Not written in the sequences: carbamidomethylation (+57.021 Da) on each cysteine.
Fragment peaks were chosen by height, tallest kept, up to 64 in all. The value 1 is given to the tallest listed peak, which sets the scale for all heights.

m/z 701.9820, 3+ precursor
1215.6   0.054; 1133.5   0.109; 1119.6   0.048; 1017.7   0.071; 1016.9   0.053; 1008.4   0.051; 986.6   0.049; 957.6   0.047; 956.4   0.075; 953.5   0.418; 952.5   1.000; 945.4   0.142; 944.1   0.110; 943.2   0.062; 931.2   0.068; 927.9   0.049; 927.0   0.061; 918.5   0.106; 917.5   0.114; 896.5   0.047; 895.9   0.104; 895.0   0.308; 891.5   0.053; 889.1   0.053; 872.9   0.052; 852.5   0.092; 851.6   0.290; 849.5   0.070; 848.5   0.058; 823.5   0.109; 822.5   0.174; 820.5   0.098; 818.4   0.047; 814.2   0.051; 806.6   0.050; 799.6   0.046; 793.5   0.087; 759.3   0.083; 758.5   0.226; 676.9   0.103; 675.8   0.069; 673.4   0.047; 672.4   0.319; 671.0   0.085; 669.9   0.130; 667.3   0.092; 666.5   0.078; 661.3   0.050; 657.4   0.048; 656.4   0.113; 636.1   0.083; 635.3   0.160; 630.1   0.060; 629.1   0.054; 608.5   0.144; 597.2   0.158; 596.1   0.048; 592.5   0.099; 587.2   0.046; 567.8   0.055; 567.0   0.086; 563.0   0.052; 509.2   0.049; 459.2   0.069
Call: AEDSGEYHCVYHFVSAPK(+8)
Match probability: 99%
Modifications: a heavy SILAC label on K18; Elemental formula: C87[13C]6H130N22[15N]2O30S; Mass error: -0.3 ppm; Backbone bonds with an ion: 12 of 17; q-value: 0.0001; Protein: Neuroplastin (NPTN, Q9Y639); Location: 210-227; Observed mass: 2102.924 Da; Stretches of unproven order: G5-E6, C9-V10, H12-F13, V14-S15, P17-K18
Ion assignments: 509.2 (y5), 597.2 (y15^3+), 608.5 (y10^2+), 635.3 (y16^3+), 656.4 (y6 or b11^2+), 672.4 (y17-H2O^3+), 676.9 (y11^2+), 758.5 (y12^2+), 793.5 (y7), 851.6 (y14^2+), 891.5 (b15^2+), 895.0 (y15^2+), 927.0 (b16^2+), 952.5 (y16^2+), 956.4 (y8), 957.6 (y8 isotope), 1016.9 (y17^2+), 1215.6 (y10)

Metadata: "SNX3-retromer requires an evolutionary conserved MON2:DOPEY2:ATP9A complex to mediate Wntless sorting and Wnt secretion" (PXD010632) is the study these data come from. The biological material was derived from Homo sapiens. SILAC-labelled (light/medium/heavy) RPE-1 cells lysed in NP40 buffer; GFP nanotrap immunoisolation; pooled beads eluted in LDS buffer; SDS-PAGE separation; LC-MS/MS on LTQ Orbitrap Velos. Conditions of this sample: strain: RPE-1; material: cell lysate; extract: GFP nanotrap immunoprecipitation; silac channels: GFP (light), GFP-SNX3 (medium), GFP-SNX12 (heavy). Proteolysis was carried out with trypsin. The instrument in this experiment was LTQ Orbitrap Velos; ions were fragmented by CID. The fragment scans are low resolution (about ±0.5 m/z).